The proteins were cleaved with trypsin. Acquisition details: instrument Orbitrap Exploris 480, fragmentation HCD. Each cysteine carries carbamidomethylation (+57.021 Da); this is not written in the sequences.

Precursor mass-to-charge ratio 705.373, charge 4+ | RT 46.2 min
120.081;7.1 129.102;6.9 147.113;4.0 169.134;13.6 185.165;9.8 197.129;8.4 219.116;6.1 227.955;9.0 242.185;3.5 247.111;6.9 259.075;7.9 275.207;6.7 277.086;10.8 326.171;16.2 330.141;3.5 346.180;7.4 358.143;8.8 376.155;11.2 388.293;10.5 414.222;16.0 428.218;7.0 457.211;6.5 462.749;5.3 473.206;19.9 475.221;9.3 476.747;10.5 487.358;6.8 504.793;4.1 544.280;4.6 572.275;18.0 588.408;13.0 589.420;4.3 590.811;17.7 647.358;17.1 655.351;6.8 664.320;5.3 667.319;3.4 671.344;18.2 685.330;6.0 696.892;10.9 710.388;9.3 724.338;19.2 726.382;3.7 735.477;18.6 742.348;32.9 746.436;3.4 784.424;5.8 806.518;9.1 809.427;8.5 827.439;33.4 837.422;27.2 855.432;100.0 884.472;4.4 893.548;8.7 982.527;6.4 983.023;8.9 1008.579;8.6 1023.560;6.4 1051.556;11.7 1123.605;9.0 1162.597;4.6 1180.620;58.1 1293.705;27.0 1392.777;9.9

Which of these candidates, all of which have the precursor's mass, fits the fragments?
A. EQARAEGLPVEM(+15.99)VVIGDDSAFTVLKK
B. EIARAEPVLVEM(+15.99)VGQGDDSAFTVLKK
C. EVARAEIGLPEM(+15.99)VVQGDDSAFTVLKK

Pick A, EQARAEGLPVEM(+15.99)VVIGDDSAFTVLKK. Matched b and y ion counts: 28 for A, 13 for B and 14 for C.

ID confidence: 99%
Annotated peaks: 147.113 is y1 +K | 275.207 is y2 +K | 388.293 is y3 +L | 487.358 is y4 +V | 588.408 is y5 +T | 735.477 is y6 +F | 806.518 is y7 +A | 893.548 is y8 +S | 1008.579 is y9 +D | 504.793 is y9++ | 1123.605 is y10 +D | 1180.620 is y11 +G | 1293.705 is y12 +I | 647.358 is y12++ | 1392.777 is y13 +V | 696.892 is y13++ | 746.436 is y14++ +V | 884.472 is y16++ +EM(+15.99) | 982.527 is y18++ +PV | 655.351 is y18+++ | 685.330 is b6 | 742.348 is b7 +G | 855.432 is b8 +L | 428.218 is b8++ | 476.747 is b9++ +P | 1051.556 is b10 +V | 590.811 is b11++ +E | 664.320 is b12++ +M(+15.99) | 129.102 is y1-H2O | 667.319 is b6-H2O | 724.338 is b7-H2O | 837.422 is b8-H2O | 1162.597 is b11-H2O | 827.439 is a8 | 1023.560 is a10 | 169.134 is PV-CO internal | 197.129 is PV internal | 219.116 is M(+15.99)V-CO internal | 242.185 is LK internal | 247.111 is M(+15.99)V internal | 259.075 is EM(+15.99)-H2O internal | 277.086 is EM(+15.99) internal | 326.171 is PVE internal | 346.180 is M(+15.99)VV internal | 358.143 is VEM(+15.99)-H2O internal | 376.155 is VEM(+15.99) internal | 473.206 is PVEM(+15.99) internal | 475.221 is VEM(+15.99)V internal | 572.275 is PVEM(+15.99)V internal | 671.344 is PVEM(+15.99)VV internal | 120.081 is immonium F | 983.023 is y18++ 13C